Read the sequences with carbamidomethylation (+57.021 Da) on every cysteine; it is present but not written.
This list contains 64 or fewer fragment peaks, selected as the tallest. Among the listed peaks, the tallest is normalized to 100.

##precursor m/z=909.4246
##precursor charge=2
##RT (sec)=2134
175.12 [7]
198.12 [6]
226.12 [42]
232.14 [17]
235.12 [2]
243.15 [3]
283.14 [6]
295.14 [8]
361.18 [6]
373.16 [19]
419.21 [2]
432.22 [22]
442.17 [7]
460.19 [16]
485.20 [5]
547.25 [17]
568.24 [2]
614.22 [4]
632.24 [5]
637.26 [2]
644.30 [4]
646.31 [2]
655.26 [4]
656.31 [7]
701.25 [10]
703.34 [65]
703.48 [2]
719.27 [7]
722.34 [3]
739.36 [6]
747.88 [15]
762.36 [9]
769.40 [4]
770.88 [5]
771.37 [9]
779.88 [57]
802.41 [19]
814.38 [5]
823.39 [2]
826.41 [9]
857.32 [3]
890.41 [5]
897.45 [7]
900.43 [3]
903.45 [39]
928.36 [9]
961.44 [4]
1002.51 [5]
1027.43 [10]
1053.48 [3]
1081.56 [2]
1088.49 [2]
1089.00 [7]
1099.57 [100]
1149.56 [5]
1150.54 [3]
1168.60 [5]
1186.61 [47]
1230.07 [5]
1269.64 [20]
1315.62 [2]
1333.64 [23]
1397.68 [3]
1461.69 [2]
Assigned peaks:
| m/z | ion |
|---|---|
| 175.12 | y1 |
| 232.14 | y2 |
| 361.18 | y3 |
| 432.22 | y4 |
| 547.25 | y5 |
| 646.31 | y6 |
| 703.34 | y7 |
| 802.41 | y8 |
| 903.45 | y9 |
| 1002.51 | y10 |
| 1099.57 | y11 |
| 1186.61 | y12 |
| 1333.64 | y13 |
| 1461.69 | y14 |
| 779.88 | y15++ |
| 823.39 | y16++ |
| 485.20 | b5 |
| 632.24 | b6 |
| 719.27 | b7 |
| 1081.56 | y11-H2O |
| 1168.60 | y12-H2O |
| 1269.64 | y13-CH4SO |
| 1315.62 | y13-H2O |
| 722.34 | y14-H2O++ |
| 747.88 | y15-CH4SO++ |
| 770.88 | y15-H2O++ |
| 771.37 | y15-NH3++ |
| 568.24 | b6-CH4SO |
| 614.22 | b6-H2O |
| 701.25 | b7-H2O |
| 198.12 | internal PQ-CO |
| 226.12 | internal PQ |
| 373.16 | internal PQM[+15.9949] |
| 460.19 | internal SPQM[+15.9949] |
| 656.31 | internal PQM[+15.9949]SPV |
Best hit: DGSPQM[+15.9949]SPVTVGVDAEGR - confident
Chemical formula: C73H120N22O30S; Calculated monoisotopic mass: 1816.8261 Da; Error: +4.7 ppm; Matched intensity: 81%; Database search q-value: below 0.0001; Source protein: ATP/GTP-binding protein (FRAAL6225, Q0RCH6); Location: 24-41; Taxon: Frankia alni; Order taken from the database: D1-G2

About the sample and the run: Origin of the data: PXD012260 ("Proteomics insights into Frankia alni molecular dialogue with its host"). Organism of origin: Frankia alni ACN14a. Sample conditions: strain: ACN14a. Enzyme: trypsin. Recorded on Q Exactive.